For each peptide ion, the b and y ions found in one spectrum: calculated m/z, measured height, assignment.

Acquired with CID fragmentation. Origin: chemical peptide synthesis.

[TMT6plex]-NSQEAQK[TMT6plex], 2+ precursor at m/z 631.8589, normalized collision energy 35
	344.213, int 400 <b1+>
	376.276, int 520 <y1+>
	431.245, int 250 <b2+>
	460.256, int 20 <y6++>
	504.334, int 280 <y2+>
	559.304, int 320 <b3+>
	575.371, int 1000 <y3+>
	688.346, int 780 <b4+>
	704.414, int 360 <y4+>
	759.383, int 260 <b5+>
	832.473, int 270 <y5+>
	887.442, int 340 <b6+>
	919.505, int 510 <y6+>

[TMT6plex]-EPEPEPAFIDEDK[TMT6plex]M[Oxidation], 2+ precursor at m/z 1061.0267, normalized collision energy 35
	359.213, int 620 <b1+>
	456.266, int 50 <b2+>
	523.311, int 420 <y2+>
	571.784, int 30 <y7++>
	585.308, int 1000 <b3+>
	638.338, int 80 <y3+>
	655.829, int 150 <y9++>
	682.361, int 30 <b4+>
	720.350, int 30 <y10++>
	767.381, int 390 <y4+>
	768.876, int 390 <y11++>
	811.404, int 770 <b5+>
	881.924, int 340 <y13++>
	882.408, int 730 <y5+>
	978.504, int 700 <b13++>
	979.493, int 720 <b7+>
	995.492, int 160 <y6+>
	1126.562, int 110 <b8+>
	1142.560, int 80 <y7+>
	1213.597, int 20 <y8+>
	1239.646, int 160 <b9+>
	1310.650, int 420 <y9+>
	1354.673, int 590 <b10+>
	1439.693, int 20 <y10+>
	1483.715, int 110 <b11+>
	1536.745, int 340 <y11+>
	1598.742, int 760 <b12+>
	1665.788, int 30 <y12+>
	1762.841, int 300 <y13+>

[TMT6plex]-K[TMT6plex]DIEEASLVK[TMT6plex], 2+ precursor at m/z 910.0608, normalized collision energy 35
	376.276, int 480 <y1+>
	475.344, int 240 <y2+>
	537.316, int 70 <b5++>
	559.337, int 70 <y8++>
	572.834, int 70 <b6++>
	587.428, int 230 <b1+>
	588.428, int 160 <y3+>
	616.850, int 190 <y9++>
	672.892, int 150 <b8++>
	675.460, int 200 <y4+>
	702.455, int 1000 <b2+>
	722.427, int 110 <b9++>
	746.497, int 380 <y5+>
	815.539, int 160 <b3+>
	875.540, int 260 <y6+>
	944.582, int 320 <b4+>
	1004.583, int 180 <y7+>
	1073.624, int 370 <b5+>
	1117.667, int 670 <y8+>
	1144.661, int 200 <b6+>
	1231.693, int 160 <b7+>
	1232.694, int 350 <y9+>
	1344.777, int 270 <b8+>
	1443.846, int 450 <b9+>

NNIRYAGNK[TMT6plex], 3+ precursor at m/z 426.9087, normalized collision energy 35
	229.093, int 130 <b2+>
	245.663, int 90 <y2++>
	274.174, int 90 <y3++>
	309.692, int 40 <y4++>
	331.174, int 20 <b5++>
	342.177, int 160 <b3+>
	366.693, int 130 <b6++>
	376.276, int 280 <y1+>
	391.224, int 1000 <y5++>
	395.204, int 80 <b7++>
	452.225, int 90 <b8++>
	469.274, int 450 <y6++>
	490.319, int 110 <y2+>
	498.278, int 30 <b4+>
	525.817, int 880 <y7++>
	547.340, int 200 <y3+>
	582.838, int 70 <y8++>
	618.377, int 10 <y4+>
	661.342, int 20 <b5+>
	732.379, int 40 <b6+>
	789.400, int 20 <b7+>

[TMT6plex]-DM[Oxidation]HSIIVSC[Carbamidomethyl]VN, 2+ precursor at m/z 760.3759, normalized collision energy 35
	232.129, int 45 <y2+>
	345.197, int 170 <b1+>
	392.160, int 91 <y3+>
	415.207, int 193 <b5++>
	471.749, int 625 <b6++>
	479.192, int 182 <y4+>
	492.233, int 11 <b2+>
	521.284, int 739 <b7++>
	564.800, int 307 <b8++>
	578.260, int 136 <y5+>
	629.291, int 170 <b3+>
	644.815, int 420 <b9++>
	691.344, int 182 <y6+>
	694.349, int 420 <b10++>
	716.323, int 193 <b4+>
	804.428, int 23 <y7+>
	829.408, int 420 <b5+>
	891.460, int 23 <y8+>
	942.492, int 636 <b6+>
	1028.519, int 23 <y9+>
	1041.560, int 1000 <b7+>
	1128.592, int 148 <b8+>
	1175.555, int 68 <y10+>
	1288.623, int 23 <b9+>

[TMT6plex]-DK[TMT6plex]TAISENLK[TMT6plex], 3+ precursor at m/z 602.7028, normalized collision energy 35
	245.184, int 20 <y2++>
	302.205, int 10 <y3++>
	345.197, int 150 <b1+>
	351.731, int 90 <b2++>
	366.726, int 20 <y4++>
	376.276, int 1000 <y1+>
	402.255, int 140 <b3++>
	437.774, int 890 <b4++>
	466.784, int 20 <y6++>
	489.360, int 310 <y2+>
	494.316, int 900 <b5++>
	502.303, int 10 <y7++>
	537.832, int 400 <b6++>
	552.827, int 80 <y8++>
	659.374, int 290 <b8++>
	702.455, int 80 <b2+>
	715.916, int 400 <b9++>
	731.456, int 390 <y9++>
	732.445, int 210 <y4+>
	803.503, int 40 <b3+>
	819.477, int 550 <y5+>
	874.540, int 50 <b4+>
	932.561, int 170 <y6+>
	987.624, int 50 <b5+>
	1003.599, int 40 <y7+>
	1074.656, int 10 <b6+>
	1104.646, int 20 <y8+>
	1203.698, int 10 <b7+>

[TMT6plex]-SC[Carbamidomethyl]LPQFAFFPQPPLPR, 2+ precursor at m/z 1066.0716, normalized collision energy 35
	317.202, int 30 <b1+>
	476.274, int 20 <y8++>
	477.233, int 340 <b2+>
	482.309, int 30 <y4+>
	579.361, int 220 <y5+>
	590.317, int 350 <b3+>
	687.370, int 20 <b4+>
	707.420, int 20 <y6+>
	771.417, int 10 <y13++>
	804.473, int 590 <y7+>
	815.428, int 130 <b5+>
	907.974, int 10 <y15++>
	951.541, int 310 <y8+>
	962.497, int 180 <b6+>
	1033.534, int 370 <b7+>
	1098.609, int 240 <y9+>
	1169.647, int 260 <y10+>
	1180.602, int 270 <b8+>
	1316.715, int 180 <y11+>
	1327.671, int 430 <b9+>
	1424.723, int 20 <b10+>
	1444.774, int 30 <y12+>
	1541.826, int 1000 <y13+>
	1552.782, int 160 <b11+>
	1654.910, int 90 <y14+>
	1814.941, int 50 <y15+>
	1859.972, int 20 <b14+>
	1957.024, int 20 <b15+>

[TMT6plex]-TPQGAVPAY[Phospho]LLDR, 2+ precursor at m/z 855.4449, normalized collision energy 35
	290.146, int 30 <y2+>
	331.218, int 380 <b1+>
	403.230, int 50 <y3+>
	464.220, int 60 <y7++>
	516.314, int 50 <y4+>
	549.273, int 290 <y9++>
	556.329, int 100 <b3+>
	613.351, int 80 <b4+>
	684.388, int 330 <b5+>
	690.340, int 180 <y12++>
	759.344, int 650 <y5+>
	783.456, int 840 <b6+>
	830.381, int 40 <y6+>
	880.509, int 10 <b7+>
	927.434, int 1000 <y7+>
	951.546, int 620 <b8+>
	1026.502, int 270 <y8+>
	1097.539, int 90 <y9+>
	1154.561, int 260 <y10+>
	1194.576, int 40 <b9+>
	1282.619, int 110 <y11+>
	1307.660, int 50 <b10+>
	1379.672, int 670 <y12+>
	1420.744, int 50 <b11+>
	1535.771, int 260 <b12+>

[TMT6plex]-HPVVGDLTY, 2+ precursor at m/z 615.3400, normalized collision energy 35
	182.081, int 10 <y1+>
	283.129, int 140 <y2+>
	331.713, int 60 <b4++>
	360.224, int 20 <b5++>
	367.229, int 160 <b1+>
	396.213, int 20 <y3+>
	417.737, int 830 <b6++>
	474.279, int 640 <b7++>
	511.240, int 90 <y4+>
	524.803, int 1000 <b8++>
	563.350, int 340 <b3+>
	568.261, int 40 <y5+>
	662.419, int 280 <b4+>
	667.330, int 140 <y6+>
	719.440, int 40 <b5+>
	834.467, int 180 <b6+>
	863.451, int 110 <y8+>
	947.551, int 280 <b7+>
	1048.599, int 20 <b8+>

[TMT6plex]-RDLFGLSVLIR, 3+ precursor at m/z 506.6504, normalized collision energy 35
	175.119, int 210 <y1+>
	193.639, int 50 <b1++>
	201.147, int 20 <y3++>
	250.681, int 10 <y4++>
	251.153, int 310 <b2++>
	288.203, int 40 <y2+>
	307.695, int 50 <b3++>
	350.739, int 10 <y6++>
	379.250, int 10 <y7++>
	381.229, int 60 <b4++>
	386.271, int 20 <b1+>
	401.287, int 310 <y3+>
	409.740, int 280 <b5++>
	452.784, int 190 <y8++>
	466.282, int 200 <b6++>
	500.355, int 310 <y4+>
	509.798, int 170 <b7++>
	559.332, int 630 <b8++>
	587.388, int 450 <y5+>
	614.382, int 20 <b3+>
	615.874, int 1000 <b9++>
	672.416, int 400 <b10++>
	700.472, int 80 <y6+>
	757.493, int 160 <y7+>
	761.451, int 20 <b4+>
	818.472, int 60 <b5+>
	904.561, int 50 <y8+>
	931.556, int 20 <b6+>
	1017.646, int 110 <y9+>
	1018.588, int 80 <b7+>
	1117.657, int 30 <b8+>
	1230.741, int 30 <b9+>

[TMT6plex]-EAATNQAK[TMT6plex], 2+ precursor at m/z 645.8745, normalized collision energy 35
	345.211, int 30 <y4++>
	359.213, int 700 <b1+>
	376.276, int 730 <y1+>
	430.250, int 610 <b2+>
	431.253, int 60 <y6++>
	447.313, int 530 <y2+>
	501.287, int 520 <b3+>
	575.371, int 220 <y3+>
	602.335, int 440 <b4+>
	689.414, int 460 <y4+>
	716.378, int 290 <b5+>
	790.462, int 610 <y5+>
	844.436, int 480 <b6+>
	861.499, int 610 <y6+>
	915.473, int 530 <b7+>
	932.536, int 1000 <y7+>

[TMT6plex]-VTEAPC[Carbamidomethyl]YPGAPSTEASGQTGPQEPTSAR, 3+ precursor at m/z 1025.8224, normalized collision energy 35
	329.239, int 79 <b1+>
	333.188, int 16 <y3+>
	430.286, int 95 <b2+>
	531.289, int 524 <y5+>
	559.329, int 79 <b3+>
	586.289, int 95 <y11++>
	630.366, int 333 <b4+>
	658.315, int 48 <y13++>
	660.331, int 238 <y6+>
	693.834, int 16 <y14++>
	727.419, int 48 <b5+>
	758.355, int 48 <y15++>
	788.390, int 79 <y7+>
	808.879, int 48 <y16++>
	852.395, int 48 <y17++>
	885.442, int 365 <y8+>
	887.449, int 190 <b6+>
	900.922, int 524 <y18++>
	936.440, int 143 <y19++>
	942.464, int 619 <y9+>
	964.951, int 63 <y20++>
	1013.477, int 793 <y21++>
	1043.512, int 349 <y10+>
	1050.513, int 1000 <b7+>
	1095.009, int 143 <y22++>
	1171.570, int 63 <y11+>
	1204.587, int 32 <b9+>
	1223.551, int 159 <y24++>
	1228.592, int 175 <y12+>
	1259.069, int 32 <y25++>
	1275.624, int 857 <b10+>
	1315.624, int 111 <y13+>
	1372.677, int 32 <b11+>
	1374.114, int 32 <y27++>
	1386.661, int 63 <y14+>
	1459.709, int 48 <b12+>
	1560.757, int 48 <b13+>
	1689.799, int 63 <b14+>
	1760.836, int 48 <b15+>
	1800.836, int 63 <y18+>
	1847.868, int 16 <b16+>
	1871.873, int 32 <y19+>
	1904.890, int 32 <b17+>